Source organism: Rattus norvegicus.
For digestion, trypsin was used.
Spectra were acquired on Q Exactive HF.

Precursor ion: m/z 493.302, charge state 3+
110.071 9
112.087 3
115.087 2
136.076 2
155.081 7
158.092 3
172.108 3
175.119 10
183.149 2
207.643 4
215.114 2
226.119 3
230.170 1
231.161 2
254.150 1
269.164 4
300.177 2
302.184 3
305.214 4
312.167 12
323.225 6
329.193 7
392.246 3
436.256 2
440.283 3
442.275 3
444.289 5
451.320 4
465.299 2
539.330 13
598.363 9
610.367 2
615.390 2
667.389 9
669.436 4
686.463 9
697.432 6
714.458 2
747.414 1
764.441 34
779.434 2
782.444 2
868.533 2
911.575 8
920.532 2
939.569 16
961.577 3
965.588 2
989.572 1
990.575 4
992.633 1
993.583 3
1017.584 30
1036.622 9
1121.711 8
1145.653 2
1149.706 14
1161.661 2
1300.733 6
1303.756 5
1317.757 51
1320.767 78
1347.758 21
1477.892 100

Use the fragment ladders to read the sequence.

With a charge of 3+, the precursor at m/z 493.302 amounts to 1476.884 Da as a neutral molecule.

In the y series, reading runs from the C-terminus and begins at water plus a proton (19.018):
y1 175.119: +156.101 = R
y3 329.193: +154.074 = a mass that would fit G + P
y4 442.275: +113.082 = L/I
y5 539.330: +97.055 = P
y6 610.367: +71.037 = A
y7 667.389: +57.022 = G
y8 764.441: +97.052 = P
y ion 920.532: +156.091 = a mass that would fit R, or G + V
y ion 1017.584: +97.052 = P
Taking the last y ion from MH+ leaves 460.31 = R with the terminal +304.21

b ladder from the N-terminus, baseline proton = 1.007:
b ion 615.390: +614.383 = a gap (residues unknown)
b ion 714.458: +99.068 = V
b ion 868.533: +154.075 = a mass that would fit G + P
b ion 939.569: +71.036 = A
b ion 1036.622: +97.053 = P
b ion 1149.706: +113.084 = L/I
Step from the final b ion to the whole peptide (MH+ - H2O): 310.17 = a gap (residues unknown)

Across the two ladders, b 615.390 to the complement of y 920.532: 57.02 = G

Result: (tmtpro)-RPGVPGAPL{154.074}R, incomplete where a mass is shown. Read L as L or I.

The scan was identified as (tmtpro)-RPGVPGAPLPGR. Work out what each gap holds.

Gap 154.074 -> PG (154.074)
Its calculated mass is 1476.885 Da, and the precursor gives 1476.884.

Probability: 99%
Ion assignments:
R-NH3 immonium	112.087
y1-NH3	158.092
y1	175.119
y2-NH3	215.114
int(PGA)	226.119
b1²⁺	231.161
int(PGV)	254.150
whole tag	305.214
y3-NH3	312.167
y3	329.193
int(PGAPL)	436.256
y4	442.275
y5	539.330
b3-NH3	598.363
y6	610.367
b3	615.390
y7	667.389
a4	686.463
b4-NH3	697.432
b4	714.458
y8-NH3	747.414
y8	764.441
b6	868.533
a7	911.575
y10	920.532
b7	939.569
y11	1017.584
b8	1036.622
a9	1121.711
b9	1149.706
prec	1477.892